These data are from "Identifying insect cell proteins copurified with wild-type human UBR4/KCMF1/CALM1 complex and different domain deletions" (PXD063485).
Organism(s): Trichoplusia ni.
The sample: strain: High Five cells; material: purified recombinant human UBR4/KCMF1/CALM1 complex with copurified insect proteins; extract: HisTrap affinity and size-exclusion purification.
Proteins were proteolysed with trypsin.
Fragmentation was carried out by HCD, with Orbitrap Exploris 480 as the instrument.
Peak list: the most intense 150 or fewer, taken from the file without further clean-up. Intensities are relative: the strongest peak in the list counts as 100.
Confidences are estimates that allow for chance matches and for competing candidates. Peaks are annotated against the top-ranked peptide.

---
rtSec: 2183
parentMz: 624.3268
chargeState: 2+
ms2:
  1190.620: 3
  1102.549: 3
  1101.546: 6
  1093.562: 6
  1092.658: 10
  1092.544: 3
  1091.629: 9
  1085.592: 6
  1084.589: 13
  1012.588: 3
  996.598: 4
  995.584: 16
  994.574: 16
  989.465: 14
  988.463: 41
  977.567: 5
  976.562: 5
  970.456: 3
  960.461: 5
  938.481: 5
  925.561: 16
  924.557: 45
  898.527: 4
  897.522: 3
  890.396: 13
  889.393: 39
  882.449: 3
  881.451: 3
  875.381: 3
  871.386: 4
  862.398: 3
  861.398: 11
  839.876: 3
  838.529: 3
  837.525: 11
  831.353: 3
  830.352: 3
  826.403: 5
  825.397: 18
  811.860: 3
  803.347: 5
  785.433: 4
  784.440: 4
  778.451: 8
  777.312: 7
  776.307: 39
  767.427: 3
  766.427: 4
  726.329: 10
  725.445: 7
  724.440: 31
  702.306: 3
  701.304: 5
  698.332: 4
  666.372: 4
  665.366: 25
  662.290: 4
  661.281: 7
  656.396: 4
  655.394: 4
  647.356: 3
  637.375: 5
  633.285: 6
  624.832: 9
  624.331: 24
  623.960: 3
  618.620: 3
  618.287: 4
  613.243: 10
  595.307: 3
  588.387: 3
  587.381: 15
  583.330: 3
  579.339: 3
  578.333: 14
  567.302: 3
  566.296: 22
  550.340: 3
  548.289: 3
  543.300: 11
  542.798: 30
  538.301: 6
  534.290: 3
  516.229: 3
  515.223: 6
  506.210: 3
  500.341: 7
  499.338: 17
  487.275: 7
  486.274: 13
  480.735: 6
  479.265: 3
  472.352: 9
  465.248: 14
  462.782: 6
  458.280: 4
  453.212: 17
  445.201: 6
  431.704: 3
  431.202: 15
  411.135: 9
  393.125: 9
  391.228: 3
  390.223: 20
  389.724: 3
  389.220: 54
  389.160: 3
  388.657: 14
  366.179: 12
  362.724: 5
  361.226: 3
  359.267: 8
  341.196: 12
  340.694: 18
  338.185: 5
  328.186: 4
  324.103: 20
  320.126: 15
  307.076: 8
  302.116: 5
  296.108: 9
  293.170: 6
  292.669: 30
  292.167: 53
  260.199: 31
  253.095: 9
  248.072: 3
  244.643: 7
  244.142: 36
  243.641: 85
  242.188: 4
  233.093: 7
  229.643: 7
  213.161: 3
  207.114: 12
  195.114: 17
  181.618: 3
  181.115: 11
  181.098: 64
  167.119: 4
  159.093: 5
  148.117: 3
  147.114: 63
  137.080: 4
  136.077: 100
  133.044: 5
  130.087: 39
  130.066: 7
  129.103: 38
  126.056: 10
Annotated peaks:
y1 +K	147.11
y2 +I	260.20
y3 +V	359.27
y4 +I	472.35
y5 +D	587.38
y6 +H	724.44
y6 2+	362.72
y7 +L	837.53
y8 +S	924.56
y8 2+	462.78
y9 +C(cam)	1084.59
y9 2+	542.80
b2 +YC(cam)	324.10
b3 +S	411.14
b5 +LH	661.28
b6 +D	776.31
b6 2+	388.66
b7 +I	889.39
b7 2+	445.20
b8 +V	988.46
b9 +I	1101.55
y1-H2O	129.10
y1-NH3	130.09
y2-H2O	242.19
y9-NH3 2+	534.29
b3-H2O	393.13
b4-H2O	506.21
b7-H2O	871.39
b8-H2O	970.46
a2	296.11
a5	633.29
a7	861.40
a8	960.46
prec 2+	624.33
internal IV	213.16
internal C(cam)S	248.07
internal HD	253.10
internal DIV	328.19
internal SLH	338.19
internal LHD	366.18
internal SLHD	453.21
internal HDIV	465.25
internal LHDI	479.27
C(cam) immonium	133.04
Y immonium	136.08
Y immonium iso1	137.08
y1 iso1	148.12
b6 2+ iso1	389.16
y9 2+ iso1	543.30
y5 iso1	588.39
prec 2+ iso1	624.83
b5 iso1	662.29
y6 iso1	725.45
b6 iso1	777.31
y7 iso1	838.53
a7 iso1	862.40
b7 iso1	890.40
y8 iso1	925.56
b8 iso1	989.47
y9 iso1	1085.59
b9 iso1	1102.55
ID: YC(cam)SLHDIVIK
Probability: 0.99
Elemental formula: C56H90N14O16S
Calculated mass: 1246.6380 Da
Precursor mass error: +0.8 ppm
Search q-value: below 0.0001
Protein's organism: Trichoplusia ni